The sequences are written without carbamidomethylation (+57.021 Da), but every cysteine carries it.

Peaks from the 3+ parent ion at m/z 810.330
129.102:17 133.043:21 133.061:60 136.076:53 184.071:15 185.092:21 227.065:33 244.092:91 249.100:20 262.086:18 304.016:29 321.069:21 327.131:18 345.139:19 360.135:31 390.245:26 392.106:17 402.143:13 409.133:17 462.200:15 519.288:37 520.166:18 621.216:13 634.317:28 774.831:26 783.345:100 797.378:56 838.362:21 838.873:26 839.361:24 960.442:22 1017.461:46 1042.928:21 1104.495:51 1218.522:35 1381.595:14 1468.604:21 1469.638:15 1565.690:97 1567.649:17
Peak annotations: 390.245 is y3; 519.288 is y4; 634.317 is y5; 797.378 is y6; 960.442 is y7; 1017.461 is y8; 1104.495 is y9; 1381.595 is y11; 1565.690 is y13; 783.345 is y13^2; 1042.928 is y17^2; 244.092 is b2; 345.139 is b3; 129.102 is y1-H2O; 774.831 is y13-NH3^2; 838.362 is y14-H2O^2; 227.065 is b2-NH3; 327.131 is b3-H2O; 185.092 is PS internal; 262.086 is TC internal; 321.069 is CC internal; 360.135 is CAQ internal; 392.106 is CCA internal; 462.200 is PSYN internal; 520.166 is CCAQ internal; 133.043 is immonium C(cam); 136.076 is immonium Y
Peptide call: DQTCCAQPSYNSGYYDESRK (confident)
Cleavages seen: 11 of 19
Source protein: Cysteine-rich domain protein (HCBAA847_0306, A0AAI8QFF7)
Protein's organism: Helicobacter cinaedi
Observed mass: 2427.968 Da

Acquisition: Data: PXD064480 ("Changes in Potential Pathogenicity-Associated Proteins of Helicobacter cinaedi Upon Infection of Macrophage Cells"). Taxonomy: Helicobacter cinaedi CCUG 18818 = ATCC BAA-847. Experimental condition: strain: ATCC BAA-847. Protein digestion was performed with trypsin. Mass spectrometer used: Q Exactive HF.